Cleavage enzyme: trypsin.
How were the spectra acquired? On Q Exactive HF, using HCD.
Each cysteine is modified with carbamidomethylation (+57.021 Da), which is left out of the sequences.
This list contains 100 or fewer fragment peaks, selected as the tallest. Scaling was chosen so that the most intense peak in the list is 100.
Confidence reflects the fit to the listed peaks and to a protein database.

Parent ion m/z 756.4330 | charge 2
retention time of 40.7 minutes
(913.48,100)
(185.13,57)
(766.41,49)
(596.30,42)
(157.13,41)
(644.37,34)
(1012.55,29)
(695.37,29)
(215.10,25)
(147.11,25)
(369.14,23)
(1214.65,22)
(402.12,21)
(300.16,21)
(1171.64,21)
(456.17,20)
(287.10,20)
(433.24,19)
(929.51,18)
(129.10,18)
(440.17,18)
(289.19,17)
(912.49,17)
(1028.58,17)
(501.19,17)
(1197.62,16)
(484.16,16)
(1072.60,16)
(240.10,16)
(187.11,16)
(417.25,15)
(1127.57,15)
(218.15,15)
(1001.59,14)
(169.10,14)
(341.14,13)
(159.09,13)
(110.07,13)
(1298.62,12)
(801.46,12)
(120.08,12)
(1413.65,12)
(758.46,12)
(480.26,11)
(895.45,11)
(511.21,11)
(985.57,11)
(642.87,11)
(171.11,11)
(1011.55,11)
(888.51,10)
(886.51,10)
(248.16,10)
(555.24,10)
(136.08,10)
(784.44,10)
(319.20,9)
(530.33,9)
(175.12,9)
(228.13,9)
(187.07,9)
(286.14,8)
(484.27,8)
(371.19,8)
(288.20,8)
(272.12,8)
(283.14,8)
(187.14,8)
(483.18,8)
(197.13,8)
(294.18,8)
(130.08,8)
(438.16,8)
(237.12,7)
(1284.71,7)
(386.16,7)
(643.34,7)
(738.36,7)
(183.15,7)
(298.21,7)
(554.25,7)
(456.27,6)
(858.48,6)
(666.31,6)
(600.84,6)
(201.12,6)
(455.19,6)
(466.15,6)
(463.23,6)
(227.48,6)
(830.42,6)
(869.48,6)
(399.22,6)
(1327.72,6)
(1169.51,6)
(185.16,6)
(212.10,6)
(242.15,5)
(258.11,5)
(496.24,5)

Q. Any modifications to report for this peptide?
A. Yep: citrullination on R8.

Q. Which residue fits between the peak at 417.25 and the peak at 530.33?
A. A difference of 113.08 is observed; it matches leucine or isoleucine (L/I), residue mass 113.08.

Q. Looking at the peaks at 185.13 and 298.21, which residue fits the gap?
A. The spacing comes out at 113.08. That corresponds to leucine or isoleucine (L/I), residue mass 113.08.

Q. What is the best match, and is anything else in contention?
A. {"ALLGEVQR[Deamidated]NLQAAK": "90%"}

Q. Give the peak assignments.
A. 129.10 y1-H2O | 130.08 y1-NH3 | 147.11 y1 | 157.13 a2 | 185.13 b2 | 201.12 y2-NH3 | 218.15 y2 | 286.14 GEV internal | 289.19 y3 | 298.21 b3 | 300.16 LGE internal | 399.22 LGEV internal | 417.25 y4 | 484.27 b5 | 530.33 y5 | 644.37 y6 | 784.44 y7-NH3 | 801.46 y7 | 912.49 y8-NH3 | 929.51 y8 | 1011.55 y9-NH3 | 1028.58 y9 | 1197.62 y11-NH3 | 1214.65 y11 | 1327.72 y12